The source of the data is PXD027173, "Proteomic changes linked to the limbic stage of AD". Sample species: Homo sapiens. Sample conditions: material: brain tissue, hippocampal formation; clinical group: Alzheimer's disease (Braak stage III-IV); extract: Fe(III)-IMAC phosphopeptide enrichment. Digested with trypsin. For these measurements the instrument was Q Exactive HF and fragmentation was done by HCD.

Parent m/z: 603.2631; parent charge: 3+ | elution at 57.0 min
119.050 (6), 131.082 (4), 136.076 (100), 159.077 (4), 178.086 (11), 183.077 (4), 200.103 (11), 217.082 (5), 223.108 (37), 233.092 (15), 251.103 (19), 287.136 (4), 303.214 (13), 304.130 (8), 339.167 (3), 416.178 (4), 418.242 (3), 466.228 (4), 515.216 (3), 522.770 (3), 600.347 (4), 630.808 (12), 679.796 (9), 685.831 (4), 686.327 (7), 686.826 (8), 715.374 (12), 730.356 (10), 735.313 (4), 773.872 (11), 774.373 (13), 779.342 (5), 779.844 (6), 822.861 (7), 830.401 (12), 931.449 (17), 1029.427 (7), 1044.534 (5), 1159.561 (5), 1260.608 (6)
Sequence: YSAQTDITDDS(ph)LDRK (high)
Mods: phosphorylation on S11
Molecular formula: C71H115N20O33P
Calculated mass: 1806.7673 Da
Precursor mass error: +0.1 ppm
Intensity explained: 87%
Cleavages seen: 6 of 14
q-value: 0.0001
From protein: Microtubule-associated protein 1A (MAP1A, P78559)
Precursor neutral mass: 1806.767 Da
Order not shown by the fragments: A3-Q4, T5-I7, T8-L12, R14-K15
Marked peaks: 136.076: Imm-Y, 223.108: a2, 251.103: b2, 931.449: y8-H3PO4, 233.092: b2-H2O, 303.214: y2, 774.373: y14-H3PO4 2+ M+1, 630.808: y11-H3PO4 2+, 715.374: y6-H3PO4, 830.401: y7-H3PO4, 773.872: y14-H3PO4 2+, 200.103: int AQ, 730.356: y13-H3PO4 2+, 679.796: y11 2+, 304.130: b3-H2O, 1029.427: y8, 822.861: y14 2+, 1260.608: y11-H3PO4, 1159.561: y10-H3PO4, 1044.534: y9-H3PO4, 217.082: int TD, 735.313: y12-NH3 2+, 131.082: int SA-CO, 600.347: y5-H3PO4, 287.136: int SAQ, 159.077: int SA, 416.178: int AQTD, 466.228: y8-H3PO4 2+, 522.770: y9-H3PO4 2+, 515.216: y8 2+, 418.242: y3